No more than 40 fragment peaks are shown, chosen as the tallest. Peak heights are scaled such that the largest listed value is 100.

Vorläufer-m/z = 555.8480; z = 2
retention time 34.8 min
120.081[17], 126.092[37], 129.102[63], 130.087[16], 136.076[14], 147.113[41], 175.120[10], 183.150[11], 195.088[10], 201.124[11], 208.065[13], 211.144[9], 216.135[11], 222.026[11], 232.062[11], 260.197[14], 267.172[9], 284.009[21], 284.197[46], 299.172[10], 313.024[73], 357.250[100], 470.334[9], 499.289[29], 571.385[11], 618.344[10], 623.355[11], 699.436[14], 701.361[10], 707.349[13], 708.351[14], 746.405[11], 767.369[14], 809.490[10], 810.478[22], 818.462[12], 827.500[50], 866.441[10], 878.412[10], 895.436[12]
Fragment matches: y1 +K (147.113), y2 +L (260.197), y3 +P (357.250), y4 +I (470.334), y5 +T (571.385), y6 +Q (699.436), y7 +Q (827.500), b2 +(ac)-LK (284.197), y1-H2O (129.102), y1-NH3 (130.087), y7-H2O (809.490), y7-NH3 (810.478), b2-NH3 (267.172), b5-H2O (623.355), IP-CO internal (183.150), IP internal (211.144)
Potential peptides:
  (ac)-LKQQTIPLK | 99%
Theoretical neutral mass: 1109.6808 Da
Intensity explained: 53%
Species: Homo sapiens
Measured neutral mass: 1109.681 Da

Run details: The sample material stems from Homo sapiens. The enzyme used for digestion was trypsin. Precursors were fragmented using HCD.